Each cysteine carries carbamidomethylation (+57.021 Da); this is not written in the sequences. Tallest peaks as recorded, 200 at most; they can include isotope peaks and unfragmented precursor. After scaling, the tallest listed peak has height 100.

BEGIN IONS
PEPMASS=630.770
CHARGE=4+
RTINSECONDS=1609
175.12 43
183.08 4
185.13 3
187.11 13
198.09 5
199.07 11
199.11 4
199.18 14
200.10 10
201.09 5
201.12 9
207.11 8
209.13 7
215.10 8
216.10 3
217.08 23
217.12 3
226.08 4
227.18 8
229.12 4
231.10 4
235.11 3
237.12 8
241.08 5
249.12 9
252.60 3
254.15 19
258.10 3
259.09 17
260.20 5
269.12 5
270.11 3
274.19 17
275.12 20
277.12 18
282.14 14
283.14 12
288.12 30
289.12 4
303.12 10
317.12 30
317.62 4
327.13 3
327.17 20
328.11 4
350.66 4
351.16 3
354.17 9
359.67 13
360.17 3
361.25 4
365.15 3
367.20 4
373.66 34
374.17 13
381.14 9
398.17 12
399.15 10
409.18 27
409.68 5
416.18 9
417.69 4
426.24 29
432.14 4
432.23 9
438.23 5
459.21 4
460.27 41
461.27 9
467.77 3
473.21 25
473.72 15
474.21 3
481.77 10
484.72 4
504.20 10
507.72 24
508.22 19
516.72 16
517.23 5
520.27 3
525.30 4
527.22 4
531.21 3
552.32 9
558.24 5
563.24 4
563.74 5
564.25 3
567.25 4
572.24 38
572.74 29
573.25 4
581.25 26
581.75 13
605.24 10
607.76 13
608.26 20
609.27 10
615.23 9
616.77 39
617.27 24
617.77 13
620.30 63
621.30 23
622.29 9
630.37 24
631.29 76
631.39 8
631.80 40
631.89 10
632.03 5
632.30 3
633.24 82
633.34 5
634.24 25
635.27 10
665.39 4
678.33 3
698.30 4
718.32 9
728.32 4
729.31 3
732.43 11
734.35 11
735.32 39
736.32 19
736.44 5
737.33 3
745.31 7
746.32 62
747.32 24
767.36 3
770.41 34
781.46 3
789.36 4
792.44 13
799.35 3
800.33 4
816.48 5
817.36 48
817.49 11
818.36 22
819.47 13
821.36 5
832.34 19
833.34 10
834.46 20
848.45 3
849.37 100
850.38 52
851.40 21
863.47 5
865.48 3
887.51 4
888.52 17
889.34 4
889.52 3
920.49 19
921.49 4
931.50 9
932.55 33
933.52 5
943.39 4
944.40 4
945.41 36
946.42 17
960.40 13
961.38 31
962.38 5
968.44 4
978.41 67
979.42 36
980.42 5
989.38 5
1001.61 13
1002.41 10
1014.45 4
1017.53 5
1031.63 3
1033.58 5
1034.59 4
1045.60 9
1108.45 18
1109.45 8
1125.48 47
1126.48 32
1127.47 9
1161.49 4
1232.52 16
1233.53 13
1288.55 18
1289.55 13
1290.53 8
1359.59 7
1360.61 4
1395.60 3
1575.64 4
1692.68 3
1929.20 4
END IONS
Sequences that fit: {"HHDNELAQSEAYFENDCWVR": "99%"}
Chemical formula: C108H150N32O37S
Calculated mass: 2519.0560 Da
Explained intensity: 63%
Cleavages seen: 17 of 19
Source protein: Cysteine--tRNA ligase, cytoplasmic (CARS1, P49589)
Organism: Homo sapiens
Measured neutral mass: 2519.051 Da
Residues whose order the peaks leave open: D3-N4
Assignments:
y1: 175.12
internal-EA-H2O: 183.08
internal-LA: 185.13
internal-QS-H2O: 198.09
internal-SE-H2O: 199.07
internal-AQ: 200.10
internal-EA: 201.09
internal-AY-CO: 207.11
internal-QS: 216.10
internal-SE: 217.08
internal-AY: 235.11
internal-FE-CO: 249.12
b4++: 252.60
internal-SEA-H2O: 270.11
y2: 274.19
b2: 275.12
internal-FE: 277.12
internal-SEA: 288.12
internal-SEA isotope: 289.12
b5++: 317.12
b5++ isotope: 317.62
b6-NH3++: 365.15
b6++: 373.66
b6++ isotope: 374.17
b7++: 409.18
b7++ isotope: 409.68
y6-H2O++: 416.18
y3: 460.27
y3 isotope: 461.27
b8++: 473.21
b8++ isotope: 473.72
b4: 504.20
b9-H2O++: 507.72
b9-H2O++ isotope: 508.22
b9++: 516.72
b9++ isotope: 517.23
y8++: 563.24
y8++ isotope: 563.74
b10-H2O++: 572.24
b10-H2O++ isotope: 572.74
b10-H2O++ 2nd isotope: 573.25
b10++: 581.25
b10++ isotope: 581.75
a5: 605.24
b11-H2O++: 607.76
b11-NH3++: 608.26
b5-H2O: 615.23
b11++: 616.77
b11++ isotope: 617.27
b11++ 2nd isotope: 617.77
y4: 620.30
y4 isotope: 621.30
b5: 633.24
b5 isotope: 634.24
b12++: 698.30
a6: 718.32
b6-H2O: 728.32
b6-NH3: 729.31
y5: 735.32
y5 isotope: 736.32
y5 2nd isotope: 737.33
b6: 746.32
b6 isotope: 747.32
a7: 789.36
b7-H2O: 799.35
b7-NH3: 800.33
b7: 817.36
b7 isotope: 818.36
y6-NH3: 832.34
y6-NH3 isotope: 833.34
y6: 849.37
b8: 945.41
b8 isotope: 946.42
y7-H2O: 960.40
y7-NH3: 961.38
y7-NH3 isotope: 962.38
y7: 978.41
y7 isotope: 979.42
y7 2nd isotope: 980.42
b9-H2O: 1014.45
y8-NH3: 1108.45
y8-NH3 isotope: 1109.45
y8: 1125.48
y8 isotope: 1126.48
b10: 1161.49
b11: 1232.52
b11 isotope: 1233.53
y9: 1288.55
y9 isotope: 1289.55
y10: 1359.59
b12: 1395.60
y12: 1575.64
Probably mixed in: EELADQVLTLK (2+), giving b2 259.09, y2 260.20, y3 361.25, b5 558.24, y7 816.48, y8 887.51

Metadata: The origin of the sample is Homo sapiens. Fragmented using HCD.